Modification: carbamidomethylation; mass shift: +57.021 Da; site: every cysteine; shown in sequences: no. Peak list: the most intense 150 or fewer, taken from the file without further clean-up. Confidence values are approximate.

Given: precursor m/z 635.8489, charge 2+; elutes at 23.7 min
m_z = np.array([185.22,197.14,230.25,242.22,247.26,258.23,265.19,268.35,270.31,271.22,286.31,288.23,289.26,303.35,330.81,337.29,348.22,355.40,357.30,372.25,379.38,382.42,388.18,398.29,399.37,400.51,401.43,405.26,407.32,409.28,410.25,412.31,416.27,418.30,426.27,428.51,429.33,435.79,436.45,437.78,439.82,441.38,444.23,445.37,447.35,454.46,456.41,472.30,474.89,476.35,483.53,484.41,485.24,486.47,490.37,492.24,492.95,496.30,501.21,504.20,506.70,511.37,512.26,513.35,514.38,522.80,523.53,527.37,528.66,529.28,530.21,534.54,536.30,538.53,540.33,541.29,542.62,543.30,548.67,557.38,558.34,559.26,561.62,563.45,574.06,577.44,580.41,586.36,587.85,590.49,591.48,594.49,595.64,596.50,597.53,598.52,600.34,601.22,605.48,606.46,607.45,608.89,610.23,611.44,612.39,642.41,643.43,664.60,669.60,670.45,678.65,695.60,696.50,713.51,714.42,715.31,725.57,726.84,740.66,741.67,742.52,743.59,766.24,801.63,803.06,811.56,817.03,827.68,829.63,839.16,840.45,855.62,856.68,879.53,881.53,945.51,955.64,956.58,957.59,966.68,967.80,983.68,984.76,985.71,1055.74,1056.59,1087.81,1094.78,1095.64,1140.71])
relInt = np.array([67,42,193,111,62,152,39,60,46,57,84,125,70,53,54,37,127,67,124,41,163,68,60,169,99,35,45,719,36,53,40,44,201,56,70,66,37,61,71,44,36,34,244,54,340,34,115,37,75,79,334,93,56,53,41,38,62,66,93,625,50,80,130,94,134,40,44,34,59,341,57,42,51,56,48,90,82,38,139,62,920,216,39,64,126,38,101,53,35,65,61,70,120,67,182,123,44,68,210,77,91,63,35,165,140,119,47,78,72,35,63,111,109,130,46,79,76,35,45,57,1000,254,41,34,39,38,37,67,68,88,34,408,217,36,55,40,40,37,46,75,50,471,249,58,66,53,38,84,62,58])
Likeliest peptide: WTQLLANSATR[Label:13C(6)15N(4)], 99%
Monoisotopic mass: 1269.6705 Da | Precursor mass error: +10.0 ppm | Intensity explained: 40% | Bond coverage: 9 of 10 | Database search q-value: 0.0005 | Taxon: Mus musculus | Neutral mass: 1269.683 Da | Residues the ladder does not order: W1-T2
Labelled peaks: 185.22 (y1) | 286.31 (y2) | 357.30 (y3) | 444.23 (y4) | 558.34 (y5) | 742.52 (y7) | 855.62 (y8) | 983.68 (y9) | 288.23 (b2) | 416.27 (b3) | 529.28 (b4) | 642.41 (b5) | 713.51 (b6) | 540.33 (y5-H2O) | 541.29 (y5-NH3) | 611.44 (y6-H2O) | 483.53 (y9-H2O++) | 398.29 (b3-H2O) | 511.37 (b4-H2O) | 512.26 (b4-NH3) | 501.21 (a4) | 445.37 (y4 isotope) | 530.21 (b4 isotope) | 559.26 (y5 isotope) | 643.43 (b5 isotope) | 714.42 (b6 isotope) | 743.59 (y7 isotope) | 856.68 (y8 isotope) | 984.76 (y9 isotope)

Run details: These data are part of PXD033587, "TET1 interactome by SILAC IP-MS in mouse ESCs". The sample originates from Mus musculus. Recorded for this sample: material: embryonic stem cells; silac mix: empty vector IP (light) vs Tet1 FLAG IP (heavy). Cleaved with trypsin. The instrument in this experiment was LTQ Orbitrap Velos; ions were fragmented by CID. MS2 resolution: low (0.5 m/z tolerance).